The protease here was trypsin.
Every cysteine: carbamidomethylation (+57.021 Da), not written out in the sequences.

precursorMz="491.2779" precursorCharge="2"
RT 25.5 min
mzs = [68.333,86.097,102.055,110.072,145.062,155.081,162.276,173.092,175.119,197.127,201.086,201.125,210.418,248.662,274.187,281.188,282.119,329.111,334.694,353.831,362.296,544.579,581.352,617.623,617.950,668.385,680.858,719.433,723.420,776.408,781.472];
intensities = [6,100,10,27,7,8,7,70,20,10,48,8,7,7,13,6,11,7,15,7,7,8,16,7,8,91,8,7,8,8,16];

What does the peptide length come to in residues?
A total of 9 residues.

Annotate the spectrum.
y1 (175.119), y2 (274.187), y5 (581.352), y6 (668.385), y6++ (334.694), y7 (781.472), b2 (201.086), a2 (173.092), internal-SG (145.062), internal-IS (201.125), internal-SGH (282.119), imm L/I (86.097), imm E (102.055), imm H (110.072)

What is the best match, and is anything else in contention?
1. AEISGHIVR, very strong

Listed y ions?
y1, y2, y5, y6 and y7.

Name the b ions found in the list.
b2.